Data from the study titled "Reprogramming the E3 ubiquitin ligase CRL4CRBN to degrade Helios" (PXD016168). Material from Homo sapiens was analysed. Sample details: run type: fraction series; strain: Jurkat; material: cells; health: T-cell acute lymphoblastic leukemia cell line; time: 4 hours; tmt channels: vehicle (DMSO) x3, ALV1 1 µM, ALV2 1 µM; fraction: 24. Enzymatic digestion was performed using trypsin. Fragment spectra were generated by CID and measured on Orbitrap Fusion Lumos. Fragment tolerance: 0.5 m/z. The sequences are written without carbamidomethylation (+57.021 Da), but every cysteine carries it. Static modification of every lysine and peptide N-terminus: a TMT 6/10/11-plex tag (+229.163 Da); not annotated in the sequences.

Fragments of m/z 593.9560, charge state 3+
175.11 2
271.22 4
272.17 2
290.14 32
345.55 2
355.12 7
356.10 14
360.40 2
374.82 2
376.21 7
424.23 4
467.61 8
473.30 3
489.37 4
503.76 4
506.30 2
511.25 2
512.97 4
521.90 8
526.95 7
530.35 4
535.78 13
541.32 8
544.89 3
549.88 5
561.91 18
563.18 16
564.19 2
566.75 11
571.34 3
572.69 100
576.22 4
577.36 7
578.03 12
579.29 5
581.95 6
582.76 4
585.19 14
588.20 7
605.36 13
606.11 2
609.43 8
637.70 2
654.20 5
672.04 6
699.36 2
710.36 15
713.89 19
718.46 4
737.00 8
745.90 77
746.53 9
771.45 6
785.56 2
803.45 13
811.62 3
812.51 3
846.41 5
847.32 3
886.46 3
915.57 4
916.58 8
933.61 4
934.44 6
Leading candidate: LM[Oxidation]DLQSHFGTDDR
Confidence: almost certain
Mods: oxidation on M2; Molecular formula: C72[13C]4H119N20[15N]O26S; Error: +0.1 ppm; Share of listed intensity explained: 40%; Source protein: Nucleolar protein 8 (NOL8, Q76FK4); Residues: 866-878; Species: Homo sapiens; Observed mass: 1778.846 Da; Order taken from the database: L1-D3, T10-D11
Peak identities: 175.11: y1 | 290.14: y2 | 356.10: y6++ | 506.30: y4 | 535.78: b7++ | 563.18: y5 | 564.19: y5 iso1 | 577.36: a3 | 605.36: b3 | 609.43: b8++ | 710.36: y6 | 718.46: b4 | 745.90: b11++ | 803.45: b12++ | 846.41: b5 | 933.61: b6 | 934.44: y8